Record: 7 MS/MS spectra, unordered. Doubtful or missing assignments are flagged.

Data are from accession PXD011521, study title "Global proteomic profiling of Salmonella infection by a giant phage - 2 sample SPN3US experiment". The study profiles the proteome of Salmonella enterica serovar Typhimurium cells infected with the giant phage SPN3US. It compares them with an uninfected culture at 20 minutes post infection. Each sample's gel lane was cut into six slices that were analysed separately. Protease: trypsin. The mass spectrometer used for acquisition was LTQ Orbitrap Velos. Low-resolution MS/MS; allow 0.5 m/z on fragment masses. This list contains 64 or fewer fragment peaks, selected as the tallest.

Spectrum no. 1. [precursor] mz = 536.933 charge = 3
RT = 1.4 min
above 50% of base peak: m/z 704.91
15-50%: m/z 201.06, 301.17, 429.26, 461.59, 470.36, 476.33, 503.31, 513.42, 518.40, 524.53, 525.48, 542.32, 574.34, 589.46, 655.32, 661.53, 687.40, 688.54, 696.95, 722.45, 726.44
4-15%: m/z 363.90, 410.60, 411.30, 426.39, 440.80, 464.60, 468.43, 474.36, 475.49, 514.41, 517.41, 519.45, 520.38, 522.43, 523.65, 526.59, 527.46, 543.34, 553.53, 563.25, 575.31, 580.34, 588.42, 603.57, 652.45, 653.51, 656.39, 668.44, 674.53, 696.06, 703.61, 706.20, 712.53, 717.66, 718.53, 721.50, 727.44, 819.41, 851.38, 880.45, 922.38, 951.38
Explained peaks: 503.31 = y4; 574.34 = y5 +A; 687.40 = y6 +L; 704.91 = y12^2; 201.06 = b2 +TV; 851.38 = b7; 426.39 = b7^2; 922.38 = b8 +A; 518.40 = b9^2 +L; 580.34 = a5; 575.31 = y5+i; 688.54 = y6+i
Proposed peptides:
1. TVPM(+31.99)FNEALAELNK [doubtful, 35%]

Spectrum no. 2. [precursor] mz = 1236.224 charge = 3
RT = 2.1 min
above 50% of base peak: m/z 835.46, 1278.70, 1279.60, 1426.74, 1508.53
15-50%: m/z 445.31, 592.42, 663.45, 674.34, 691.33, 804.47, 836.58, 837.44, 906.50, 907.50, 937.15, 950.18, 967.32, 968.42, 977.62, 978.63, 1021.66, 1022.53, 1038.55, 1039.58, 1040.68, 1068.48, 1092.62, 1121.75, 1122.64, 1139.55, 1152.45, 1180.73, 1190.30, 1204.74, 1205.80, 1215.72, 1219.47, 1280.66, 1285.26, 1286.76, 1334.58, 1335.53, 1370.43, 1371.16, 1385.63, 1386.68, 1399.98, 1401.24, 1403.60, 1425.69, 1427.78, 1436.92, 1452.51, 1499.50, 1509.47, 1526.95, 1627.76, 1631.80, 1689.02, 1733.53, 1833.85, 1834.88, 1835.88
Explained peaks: 445.31 = y4; 592.42 = y5 +F; 663.45 = y6 +A; 835.46 = y8 +GD; 906.50 = y9 +A; 977.62 = y10 +A; 1092.62 = y11 +D; 1278.70 = y13 +GE; 1425.69 = y14 +F; 1526.95 = y15 +T; 1627.76 = y16 +T; 937.15 = y18^2 +N(+0.98)M; 1152.45 = y22^2; 1335.53 = y25^2 +TTY; 1370.43 = y26^2 +A; 1508.53 = y28^2 +YL; 691.33 = b6; 967.32 = b8 +YL; 1038.55 = b9 +A; 1139.55 = b10 +T; 1403.60 = b12 +TY; 1833.85 = b16; 1401.24 = b25^2; 1436.92 = b26^2 +A; 1631.80 = b30^2; 674.34 = b6-17; 1385.63 = b12-18; 836.58 = y8+i; 907.50 = y9+i; 968.42 = b8+i; 978.63 = y10+i; 1279.60 = y13+i; 1834.88 = b16+i
Proposed peptides:
1. YDANNIYLATTYSETLN(+0.98)MTTFGEDAAGDAFIANK [leaning, 75%]

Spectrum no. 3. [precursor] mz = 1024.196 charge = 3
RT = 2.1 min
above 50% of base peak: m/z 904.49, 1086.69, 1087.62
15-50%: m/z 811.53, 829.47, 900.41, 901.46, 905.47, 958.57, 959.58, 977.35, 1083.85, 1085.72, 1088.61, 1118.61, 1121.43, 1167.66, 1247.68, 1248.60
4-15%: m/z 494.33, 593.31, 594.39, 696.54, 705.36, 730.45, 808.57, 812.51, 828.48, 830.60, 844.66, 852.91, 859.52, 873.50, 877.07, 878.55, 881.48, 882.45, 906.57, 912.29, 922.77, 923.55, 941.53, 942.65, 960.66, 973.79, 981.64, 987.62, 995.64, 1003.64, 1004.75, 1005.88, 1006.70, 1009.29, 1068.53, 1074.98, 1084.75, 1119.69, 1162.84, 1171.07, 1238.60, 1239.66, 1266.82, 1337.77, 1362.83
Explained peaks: 494.33 = y4; 593.31 = y5 +V; 904.49 = y8 +PDV; 1003.64 = y9 +V; 1118.61 = y10 +D; 1247.68 = y11 +E; 844.66 = y15^2; 1121.43 = y21^2; 1171.07 = y22^2 +V; 730.45 = b7; 829.47 = b8 +V; 900.41 = b9 +A; 1239.66 = b24^2; 1362.83 = b26^2 +VF; 882.45 = b9-18; 830.60 = b8+i; 901.46 = b9+i; 905.47 = y8+i; 1119.69 = y10+i; 1248.60 = y11+i
Proposed peptides:
1. DTGTIEIVAPLSGEIVN(+0.98)IEDVPDVVFAEK [leaning, 65%]
2. DTGTIEIVAPLSGEIVNIEDVPDVVFAEK at M+1 [doubtful, 10%]
Deamidation and a 13C precursor both add about 1 Da.

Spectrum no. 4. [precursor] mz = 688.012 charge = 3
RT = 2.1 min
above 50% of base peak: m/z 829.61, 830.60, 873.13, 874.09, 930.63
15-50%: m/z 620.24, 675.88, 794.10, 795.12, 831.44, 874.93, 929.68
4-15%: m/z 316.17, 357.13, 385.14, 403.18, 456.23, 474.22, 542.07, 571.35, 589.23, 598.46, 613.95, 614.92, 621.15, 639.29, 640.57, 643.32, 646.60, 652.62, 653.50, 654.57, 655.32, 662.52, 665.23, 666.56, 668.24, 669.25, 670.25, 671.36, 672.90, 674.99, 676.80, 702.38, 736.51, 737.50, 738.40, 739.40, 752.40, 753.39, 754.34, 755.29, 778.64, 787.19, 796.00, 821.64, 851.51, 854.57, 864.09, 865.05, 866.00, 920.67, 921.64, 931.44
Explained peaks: 639.29 = y5; 738.40 = y6 +V; 851.51 = y7 +I; 737.50 = y12^2; 830.60 = y14^2 +AD; 874.09 = y15^2 +S; 930.63 = y16^2 +L; 316.17 = b3 +SDL; 403.18 = b4 +S; 474.22 = b5 +A; 589.23 = b6 +D; 702.38 = b7 +I; 385.14 = b4-18; 456.23 = b5-18; 739.40 = y6+i
Proposed peptides:
1. SDLSADINEH(+15.99)LIVELYSK [leaning, 65%]

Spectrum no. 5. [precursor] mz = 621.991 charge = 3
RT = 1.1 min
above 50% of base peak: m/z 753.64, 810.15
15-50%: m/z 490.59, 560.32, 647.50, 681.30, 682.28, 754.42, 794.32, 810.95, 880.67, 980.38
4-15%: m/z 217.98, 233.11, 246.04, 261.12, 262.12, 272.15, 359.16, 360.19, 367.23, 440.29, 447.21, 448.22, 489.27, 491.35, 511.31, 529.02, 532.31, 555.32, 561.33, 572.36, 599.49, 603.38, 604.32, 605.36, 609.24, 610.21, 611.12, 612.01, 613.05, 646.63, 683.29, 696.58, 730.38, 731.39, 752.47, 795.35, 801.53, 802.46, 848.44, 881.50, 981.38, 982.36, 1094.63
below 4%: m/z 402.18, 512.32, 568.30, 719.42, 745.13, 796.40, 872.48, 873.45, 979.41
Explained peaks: 609.24 = y5; 880.67 = y8 +GTL; 696.58 = y13^2; 753.64 = y14^2 +N; 359.16 = b3 +NMI; 572.36 = b5 +NV; 752.47 = b14-18^2; 810.15 = y15^2 or b15^2; 881.50 = y8+i
Proposed peptides:
1. NMINVALNNGTLQ(+0.98)HPVK [tentative, 50%]
2. NMINVALNN(+0.98)GTLQHPVK [doubtful, 35%]
3. NMINVALN(+0.98)NGTLQHPVK [doubtful, 5%]
The peaks do not settle the modification site.

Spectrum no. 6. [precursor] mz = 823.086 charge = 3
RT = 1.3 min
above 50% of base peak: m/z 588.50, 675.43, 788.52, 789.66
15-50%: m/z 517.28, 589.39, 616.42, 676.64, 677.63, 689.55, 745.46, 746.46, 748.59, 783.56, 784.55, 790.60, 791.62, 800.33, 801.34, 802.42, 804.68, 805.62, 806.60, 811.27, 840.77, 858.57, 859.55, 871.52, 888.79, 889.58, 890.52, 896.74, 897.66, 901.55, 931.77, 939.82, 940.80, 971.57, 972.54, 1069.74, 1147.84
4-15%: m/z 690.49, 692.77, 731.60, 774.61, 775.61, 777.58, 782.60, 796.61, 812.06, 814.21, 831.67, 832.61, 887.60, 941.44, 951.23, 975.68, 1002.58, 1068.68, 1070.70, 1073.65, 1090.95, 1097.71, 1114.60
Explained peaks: 517.28 = y4; 616.42 = y5 +V; 745.46 = y6 +E; 858.57 = y7 +L; 971.57 = y8 +L; 1070.70 = y9 +V; 789.66 = y14^2; 939.82 = y17^2 +TQA; 1114.60 = b11; 748.59 = b15^2; 871.52 = b9-18; 746.46 = y6+i; 859.55 = y7+i; 972.54 = y8+i
Proposed peptides:
1. SLSETATQAPQPANVLLEVNDLR at M+1 [tentative, 50%]
2. SLSETATQAPQPAN(+0.98)VLLEVNDLR [doubtful, 20%]
3. SLSETATQAPQ(+0.98)PANVLLEVNDLR [doubtful, 15%]

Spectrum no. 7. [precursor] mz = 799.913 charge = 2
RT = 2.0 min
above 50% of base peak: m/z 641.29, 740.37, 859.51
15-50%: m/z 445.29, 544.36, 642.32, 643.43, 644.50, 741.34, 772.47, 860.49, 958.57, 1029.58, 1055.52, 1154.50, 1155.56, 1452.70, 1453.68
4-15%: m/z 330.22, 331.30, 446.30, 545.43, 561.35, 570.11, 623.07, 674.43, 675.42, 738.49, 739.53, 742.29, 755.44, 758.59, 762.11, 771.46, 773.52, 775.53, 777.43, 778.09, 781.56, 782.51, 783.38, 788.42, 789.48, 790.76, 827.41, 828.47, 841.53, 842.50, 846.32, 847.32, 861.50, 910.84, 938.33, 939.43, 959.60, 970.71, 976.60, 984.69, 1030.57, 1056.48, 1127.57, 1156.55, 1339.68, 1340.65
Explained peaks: 331.30 = y3 +ALK; 445.29 = y4 +N; 544.36 = y5 +V; 643.43 = y6 +V; 772.47 = y7 +E; 859.51 = y8 +S; 958.57 = y9 +V; 1029.58 = y10 +A; 330.22 = b3 +ESI; 570.11 = b5 +E(-18.01)E; 641.29 = b6 +A; 740.37 = b7 +V; 827.41 = b8 +S; 1055.52 = b10 +EV; 1154.50 = b11 +V; 1339.68 = b13 +NA; 1452.70 = b14 +L; 755.44 = y7-17; 841.53 = y8-18; 842.50 = y8-17; 938.33 = b9-18; 446.30 = y4+i; 545.43 = y5+i; 642.32 = b6+i; 741.34 = b7+i; 773.52 = y7+i; 828.47 = b8+i; 860.49 = y8+i; 959.60 = y9+i; 1030.57 = y10+i; 1056.48 = b10+i; 1155.56 = b11+i; 1340.65 = b13+i; 1453.68 = b14+i
Proposed peptides:
1. ESIE(-18.01)EAVSEVVNALK [doubtful, 25%]
2. ESIEE(-18.01)AVSEVVNALK [doubtful, 25%]
3. ES(-18.01)IEEAVSEVVNALK [doubtful, 20%]
4. E(-18.01)SIEEAVSEVVNALK [doubtful, 20%]
The peaks do not settle the modification site.